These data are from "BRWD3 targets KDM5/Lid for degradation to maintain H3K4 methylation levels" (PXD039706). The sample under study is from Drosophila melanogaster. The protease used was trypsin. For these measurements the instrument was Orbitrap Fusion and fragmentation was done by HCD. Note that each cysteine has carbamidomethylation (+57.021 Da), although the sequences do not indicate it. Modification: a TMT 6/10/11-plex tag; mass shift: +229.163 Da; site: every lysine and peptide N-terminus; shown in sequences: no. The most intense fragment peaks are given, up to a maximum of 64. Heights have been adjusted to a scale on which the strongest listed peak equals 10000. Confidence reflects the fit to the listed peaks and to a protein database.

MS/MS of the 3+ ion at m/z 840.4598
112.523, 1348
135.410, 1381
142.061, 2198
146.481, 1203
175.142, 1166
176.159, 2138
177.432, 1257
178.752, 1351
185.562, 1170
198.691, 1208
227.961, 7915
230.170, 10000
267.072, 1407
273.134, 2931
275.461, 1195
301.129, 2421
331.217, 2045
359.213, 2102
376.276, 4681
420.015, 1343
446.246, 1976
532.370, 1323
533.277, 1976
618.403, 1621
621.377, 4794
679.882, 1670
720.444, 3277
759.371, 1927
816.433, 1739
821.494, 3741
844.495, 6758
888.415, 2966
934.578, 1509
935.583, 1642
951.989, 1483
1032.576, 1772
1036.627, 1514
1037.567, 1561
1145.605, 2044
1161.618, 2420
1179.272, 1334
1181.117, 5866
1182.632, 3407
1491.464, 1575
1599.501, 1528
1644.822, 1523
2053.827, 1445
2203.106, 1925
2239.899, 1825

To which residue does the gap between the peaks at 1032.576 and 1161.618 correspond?
That is a gap of 129.042, so it matches glutamate (E) (residue mass 129.043).

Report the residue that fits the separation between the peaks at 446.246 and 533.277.
The residue mass of serine (S) is 87.032, which matches the gap of 87.031.

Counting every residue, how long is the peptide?
Number of residues: 16.

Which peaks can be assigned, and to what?
376.28 is y1 +K, 618.40 is y3 +EI, 844.50 is y5 +PE, 1032.58 is y7 +ST, 1161.62 is y8 +E, 1037.57 is y14++, 359.21 is b1 +E, 446.25 is b2 +S, 533.28 is b3 +S, 759.37 is b5 +PE, 888.42 is b6 +E, 679.88 is b8++ +IK, 331.22 is a1, 230.17 is tag ion

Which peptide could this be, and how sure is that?
1) ESSPEEIKESTPEEIK	99%

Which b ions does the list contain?
b1, b2, b3, b5, b6 and b8.

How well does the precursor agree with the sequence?
We calculate m/z 840.4614, so the error is -1.9 ppm.

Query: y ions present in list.
y1, y3, y5, y7, y8 and y14.